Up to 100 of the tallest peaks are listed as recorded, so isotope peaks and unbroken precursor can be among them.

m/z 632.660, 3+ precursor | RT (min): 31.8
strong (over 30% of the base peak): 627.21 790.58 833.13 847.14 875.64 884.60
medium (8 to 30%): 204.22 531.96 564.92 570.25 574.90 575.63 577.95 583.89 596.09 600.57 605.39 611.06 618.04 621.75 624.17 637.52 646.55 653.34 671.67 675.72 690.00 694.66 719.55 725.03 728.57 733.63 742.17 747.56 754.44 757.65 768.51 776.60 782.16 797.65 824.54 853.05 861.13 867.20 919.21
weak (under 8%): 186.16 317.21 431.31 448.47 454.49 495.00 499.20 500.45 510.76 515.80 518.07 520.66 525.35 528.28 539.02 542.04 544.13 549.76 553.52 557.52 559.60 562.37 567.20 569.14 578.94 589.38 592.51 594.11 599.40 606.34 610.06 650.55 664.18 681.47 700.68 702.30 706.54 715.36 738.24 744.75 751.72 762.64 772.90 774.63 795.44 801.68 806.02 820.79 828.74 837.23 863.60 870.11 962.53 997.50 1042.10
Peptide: RAASRQAASYQTSSNLGK (99%)
PTMs: none
Formula: C77H130N28O28
Calculated mass: 1894.9609 Da
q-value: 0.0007
Protein: Myomesin-2 (MYOM2, A0A6J0SPQ0)
Observed mass: 1894.958 Da
Identified fragments:
mz,ion
790.58,b15^2+
875.64,b17^2+
847.14,b16^2+
596.09,b11^2+
733.63,b14^2+
204.22,y2
646.55,b12^2+
690.00,b13^2+
531.96,b10^2+
653.34,b6-NH3
605.39,y6
637.52,b12-H2O^2+
431.31,y4
317.21,y3
795.44,b8-NH3
997.50,y9
499.20,y9^2+
606.34,y6 13C

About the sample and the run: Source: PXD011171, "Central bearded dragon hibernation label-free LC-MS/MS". Source species: Pogona vitticeps. Enzymatic digestion was performed using trypsin. Analysis was carried out on Orbitrap Fusion Lumos. Low-resolution MS/MS; allow 0.5 m/z on fragment masses.